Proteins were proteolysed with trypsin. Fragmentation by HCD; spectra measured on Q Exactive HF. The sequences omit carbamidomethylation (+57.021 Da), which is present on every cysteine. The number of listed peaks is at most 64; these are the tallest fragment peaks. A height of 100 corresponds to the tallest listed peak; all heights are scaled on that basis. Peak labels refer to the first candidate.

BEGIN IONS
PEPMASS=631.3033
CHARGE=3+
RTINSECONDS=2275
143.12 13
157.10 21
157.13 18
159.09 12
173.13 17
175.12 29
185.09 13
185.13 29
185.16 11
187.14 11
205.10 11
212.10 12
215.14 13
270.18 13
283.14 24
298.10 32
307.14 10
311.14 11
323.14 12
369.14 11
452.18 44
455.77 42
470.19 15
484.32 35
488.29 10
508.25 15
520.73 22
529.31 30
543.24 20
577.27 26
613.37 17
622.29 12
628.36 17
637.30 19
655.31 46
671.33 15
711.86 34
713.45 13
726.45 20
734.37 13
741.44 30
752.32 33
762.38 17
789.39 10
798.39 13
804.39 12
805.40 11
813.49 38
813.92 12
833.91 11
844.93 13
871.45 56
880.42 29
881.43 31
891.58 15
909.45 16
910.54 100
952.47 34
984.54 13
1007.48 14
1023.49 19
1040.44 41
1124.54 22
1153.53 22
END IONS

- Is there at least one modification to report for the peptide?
  Yes, record cyclisation to pyroglutamate on the N-terminus.

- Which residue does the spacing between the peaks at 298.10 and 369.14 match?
  The residue mass of alanine (A) is 71.04, which matches the gap of 71.04.

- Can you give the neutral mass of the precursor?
  By the relation M = (m/z − 1.00728) × 3, M is 1890.888 Da.

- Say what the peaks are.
  175.12 y1
508.25 y4
637.30 y5
752.32 y6
880.42 y7
1040.44 y8
520.73 y8 2+
1153.53 y9
577.27 y9 2+
655.31 y11 2+
711.86 y12 2+
762.38 y13 2+
298.10 b3
369.14 b4
470.19 b5
789.39 y14-NH3 2+
452.18 b5-H2O
270.18 int. LGV
881.43 y7 isotope

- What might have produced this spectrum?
  (-17.03)-QGEATLGVICKDEFGER (confidence 0.99)
Apparently also in the isolation window: SLKPTATGDIPSLEPVLR, charge 3, m/z 632.03; its peaks: y4 484.32, y5 613.37, y6 726.45, y7 813.49, b9 871.45, y8 910.54, b10 984.54